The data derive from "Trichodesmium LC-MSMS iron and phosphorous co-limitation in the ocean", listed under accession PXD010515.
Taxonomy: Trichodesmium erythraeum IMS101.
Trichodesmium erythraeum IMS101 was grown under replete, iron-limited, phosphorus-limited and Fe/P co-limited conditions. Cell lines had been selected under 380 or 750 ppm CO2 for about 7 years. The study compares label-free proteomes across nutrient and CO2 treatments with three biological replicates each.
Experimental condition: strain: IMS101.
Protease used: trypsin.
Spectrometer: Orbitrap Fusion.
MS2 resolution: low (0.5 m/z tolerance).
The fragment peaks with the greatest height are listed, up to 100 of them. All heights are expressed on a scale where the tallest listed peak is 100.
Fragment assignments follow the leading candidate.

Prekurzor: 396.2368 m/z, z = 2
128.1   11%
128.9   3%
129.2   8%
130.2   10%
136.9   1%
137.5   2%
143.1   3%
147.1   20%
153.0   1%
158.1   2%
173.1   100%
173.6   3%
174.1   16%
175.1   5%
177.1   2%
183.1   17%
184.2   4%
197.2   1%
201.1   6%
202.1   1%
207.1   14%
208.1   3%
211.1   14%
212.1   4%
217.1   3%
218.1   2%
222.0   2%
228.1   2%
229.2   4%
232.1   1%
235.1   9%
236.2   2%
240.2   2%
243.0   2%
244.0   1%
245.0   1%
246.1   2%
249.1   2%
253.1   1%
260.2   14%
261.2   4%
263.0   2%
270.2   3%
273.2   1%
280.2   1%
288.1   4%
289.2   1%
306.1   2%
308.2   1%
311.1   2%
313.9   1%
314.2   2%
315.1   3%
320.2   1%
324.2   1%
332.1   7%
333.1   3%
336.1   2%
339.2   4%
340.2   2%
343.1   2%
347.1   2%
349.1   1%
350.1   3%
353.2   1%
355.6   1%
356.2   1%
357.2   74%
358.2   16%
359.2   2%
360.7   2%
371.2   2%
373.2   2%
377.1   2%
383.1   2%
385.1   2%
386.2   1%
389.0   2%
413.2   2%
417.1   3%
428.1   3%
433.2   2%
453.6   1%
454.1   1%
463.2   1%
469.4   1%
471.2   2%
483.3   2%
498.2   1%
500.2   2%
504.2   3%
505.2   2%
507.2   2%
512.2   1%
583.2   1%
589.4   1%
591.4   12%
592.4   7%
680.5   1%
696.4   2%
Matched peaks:
| m/z | ion |
|---|---|
| 173.1 | a2 |
| 357.2 | y3 |
| 147.1 | y1 |
| 183.1 | b2-H2O |
| 358.2 | y3 isotope |
| 260.2 | y2 or a3 |
| 591.4 | y5 |
| 201.1 | b2 |
| 339.2 | y3-H2O |
| 288.1 | b3 |
| 270.2 | b3-H2O |
| 417.1 | b4-H2O |
Proposed sequence: SISFPLK
Confidence in the match: very high
Modifications: none | Calculated monoisotopic mass: 790.4589 Da | Matched intensity: 52% | Backbone bonds with an ion: 4 of 6 | Protein: Methyltransferase type 11 (Tery_1479, Q115Q6) | Taxon: Trichodesmium erythraeum | Observed mass: 790.459 Da | Residues whose order the peaks leave open: S1-I2, P5-L6